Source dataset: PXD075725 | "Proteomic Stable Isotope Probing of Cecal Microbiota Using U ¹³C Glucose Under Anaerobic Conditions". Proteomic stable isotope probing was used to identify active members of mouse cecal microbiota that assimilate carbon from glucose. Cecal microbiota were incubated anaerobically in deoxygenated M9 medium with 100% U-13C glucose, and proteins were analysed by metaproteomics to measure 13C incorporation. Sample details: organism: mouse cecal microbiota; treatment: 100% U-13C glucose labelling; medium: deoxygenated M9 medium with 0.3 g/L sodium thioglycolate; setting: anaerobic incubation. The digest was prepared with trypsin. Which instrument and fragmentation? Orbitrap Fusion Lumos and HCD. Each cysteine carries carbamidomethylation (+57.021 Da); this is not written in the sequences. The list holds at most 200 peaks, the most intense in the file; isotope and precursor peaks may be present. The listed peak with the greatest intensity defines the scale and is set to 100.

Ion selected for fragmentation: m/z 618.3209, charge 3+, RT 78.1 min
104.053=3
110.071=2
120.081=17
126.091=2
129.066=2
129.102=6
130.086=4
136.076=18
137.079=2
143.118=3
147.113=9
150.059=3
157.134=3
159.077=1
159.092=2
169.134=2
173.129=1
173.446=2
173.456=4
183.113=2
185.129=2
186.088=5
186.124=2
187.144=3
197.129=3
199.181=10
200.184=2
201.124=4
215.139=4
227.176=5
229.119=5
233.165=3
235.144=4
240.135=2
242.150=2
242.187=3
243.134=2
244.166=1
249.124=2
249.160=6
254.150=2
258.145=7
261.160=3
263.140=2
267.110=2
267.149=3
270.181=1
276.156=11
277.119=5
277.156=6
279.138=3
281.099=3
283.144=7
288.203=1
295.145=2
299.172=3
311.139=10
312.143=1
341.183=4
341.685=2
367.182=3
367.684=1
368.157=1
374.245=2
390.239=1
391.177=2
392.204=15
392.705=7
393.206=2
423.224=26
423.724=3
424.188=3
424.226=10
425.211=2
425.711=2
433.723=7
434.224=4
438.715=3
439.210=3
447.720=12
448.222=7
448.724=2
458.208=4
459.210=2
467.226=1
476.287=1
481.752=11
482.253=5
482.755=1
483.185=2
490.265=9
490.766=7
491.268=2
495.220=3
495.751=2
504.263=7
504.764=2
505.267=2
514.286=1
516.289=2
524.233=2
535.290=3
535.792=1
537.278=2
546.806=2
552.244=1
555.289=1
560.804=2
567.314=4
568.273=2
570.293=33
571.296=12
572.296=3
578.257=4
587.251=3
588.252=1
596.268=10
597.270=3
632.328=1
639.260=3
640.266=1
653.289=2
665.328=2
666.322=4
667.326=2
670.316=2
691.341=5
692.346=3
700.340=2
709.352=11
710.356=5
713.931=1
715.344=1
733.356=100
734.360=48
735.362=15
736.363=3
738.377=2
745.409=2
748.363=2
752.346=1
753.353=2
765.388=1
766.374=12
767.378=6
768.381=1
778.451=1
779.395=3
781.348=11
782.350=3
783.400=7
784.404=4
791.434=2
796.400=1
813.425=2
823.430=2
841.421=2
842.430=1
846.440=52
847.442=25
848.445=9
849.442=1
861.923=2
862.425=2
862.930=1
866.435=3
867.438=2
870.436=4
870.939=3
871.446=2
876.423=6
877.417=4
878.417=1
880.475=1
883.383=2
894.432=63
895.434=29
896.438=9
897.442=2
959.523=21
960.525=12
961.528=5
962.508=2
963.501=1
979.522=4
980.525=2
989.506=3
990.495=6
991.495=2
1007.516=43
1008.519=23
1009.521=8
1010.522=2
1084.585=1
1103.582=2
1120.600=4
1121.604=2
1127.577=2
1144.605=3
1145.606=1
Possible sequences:
#1 LDEHTLGQLIYFFEK (near certain)
Monoisotopic mass: 1851.9407 Da
Mass error: +0.1 ppm
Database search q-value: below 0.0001
Fragment matches: 110.071 immonium H, 120.081 immonium F, 129.102 y1-H2O+, 130.086 y1-NH3+, 136.076 immonium Y, 137.079 immonium Y isotope, 147.113 y1+, 186.088 int GQ, 187.144 int TL-CO, 197.129 int TL-H2O, 199.181 int LI-CO, 200.184 int LI-CO isotope, 201.124 a2+, 215.139 int TL, 227.176 int LI, 229.119 b2+, 242.150 int QL, 249.124 int FE-CO, 249.160 int IY-CO, 258.145 y2-H2O+, 267.110 int EH, 267.149 int FF-CO, 276.156 y2+, 277.119 int FE, 277.156 int IY, 283.144 int YF-CO, 295.145 int FF, 299.172 int LGQ, 311.139 int YF, 312.143 int YF isotope, 367.182 y5++, 367.684 y5++ isotope, 368.157 int EHT, 390.239 int LIY, 423.224 y3+, 424.188 int FFE, 424.226 int IYF, 438.715 b8-H2O++, 439.210 b8-NH3++, 447.720 b8++, 448.222 b8++ isotope, 448.724 b8++ 2nd isotope, 458.208 int YFF, 459.210 int YFF isotope, 467.226 a4+, 483.185 int DEHT, 495.220 b4+, 495.751 b9-NH3++, 504.263 b9++, 504.764 b9++ isotope, 505.267 b9++ 2nd isotope, 535.290 y8-H2O++, 535.792 y8-H2O++ isotope, 560.804 b10++, 568.273 a5+, 570.293 y4+, 571.296 int IYFF, 572.296 int IYFF isotope, 578.257 b5-H2O+, 587.251 int YFFE, 588.252 int YFFE isotope, 596.268 b5+, 597.270 b5+ isotope, 691.341 b6-H2O+, 692.346 b6-H2O+ isotope, 709.352 b6+, 710.356 b6+ isotope, 715.344 y5-H2O+, 733.356 y5+, 734.360 y5+ isotope, 735.362 y5+ 2nd isotope, 736.363 y5+ 3rd isotope, 738.377 a7+, 748.363 b7-H2O+, 766.374 b7+, 767.378 b7+ isotope, 768.381 b7+ 2nd isotope, 846.440 y6+, 847.442 y6+ isotope, 848.445 y6+ 2nd isotope, 849.442 y6+ 3rd isotope, 861.923 y14-NH3++, 862.425 y14-NH3++ isotope, 862.930 y14-NH3++ 2nd isotope, 866.435 a8+, 867.438 a8+ isotope, 870.436 y14++, 870.939 y14++ isotope, 871.446 y14++ 2nd isotope, 876.423 b8-H2O+, 894.432 b8+, 895.434 b8+ isotope, 896.438 b8+ 2nd isotope, 897.442 b8+ 3rd isotope, 959.523 y7+, 960.525 y7+ isotope, 961.528 y7+ 2nd isotope, 979.522 a9+, 980.525 a9+ isotope, 989.506 b9-H2O+, 990.495 b9-NH3+, 991.495 b9-NH3+ isotope, 1007.516 b9+, 1008.519 b9+ isotope, 1009.521 b9+ 2nd isotope, 1010.522 b9+ 3rd isotope, 1103.582 b10-NH3+, 1120.600 b10+, 1121.604 b10+ isotope, 1127.577 y9-NH3+, 1144.605 y9+, 1145.606 y9+ isotope